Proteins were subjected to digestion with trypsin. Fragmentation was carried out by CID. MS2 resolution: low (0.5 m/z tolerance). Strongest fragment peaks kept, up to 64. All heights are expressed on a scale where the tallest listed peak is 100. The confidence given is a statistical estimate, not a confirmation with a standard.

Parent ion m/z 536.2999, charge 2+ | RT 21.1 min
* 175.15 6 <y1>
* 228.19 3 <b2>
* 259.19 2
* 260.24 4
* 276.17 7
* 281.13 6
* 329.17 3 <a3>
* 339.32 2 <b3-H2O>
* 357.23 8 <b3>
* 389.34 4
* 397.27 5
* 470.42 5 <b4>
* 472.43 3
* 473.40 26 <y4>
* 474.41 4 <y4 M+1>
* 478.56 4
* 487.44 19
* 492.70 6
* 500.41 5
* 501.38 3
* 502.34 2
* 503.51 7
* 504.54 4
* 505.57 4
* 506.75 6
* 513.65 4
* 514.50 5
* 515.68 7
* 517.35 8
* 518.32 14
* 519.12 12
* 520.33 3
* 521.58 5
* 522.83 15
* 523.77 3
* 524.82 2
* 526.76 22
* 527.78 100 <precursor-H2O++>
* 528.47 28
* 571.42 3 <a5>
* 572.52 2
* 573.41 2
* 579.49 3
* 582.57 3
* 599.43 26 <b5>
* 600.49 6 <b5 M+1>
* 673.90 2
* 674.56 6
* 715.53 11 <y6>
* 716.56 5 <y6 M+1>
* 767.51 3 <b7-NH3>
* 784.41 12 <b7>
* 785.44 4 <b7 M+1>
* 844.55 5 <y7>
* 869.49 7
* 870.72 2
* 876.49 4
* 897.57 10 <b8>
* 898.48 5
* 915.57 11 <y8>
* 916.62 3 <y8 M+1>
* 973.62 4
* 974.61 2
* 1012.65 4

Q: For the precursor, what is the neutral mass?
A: 1070.585 Da = 2 × (m/z − 1.00728).

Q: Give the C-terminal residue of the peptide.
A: Arginine, written R.

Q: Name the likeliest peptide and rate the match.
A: RAELEGQLR
Confidence: 99%

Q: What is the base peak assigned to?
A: The ion at m/z 527.78 is precursor-H2O++, corresponding to the whole peptide after loss of water.

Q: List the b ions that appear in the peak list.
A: b2, b3, b4, b5, b7 and b8.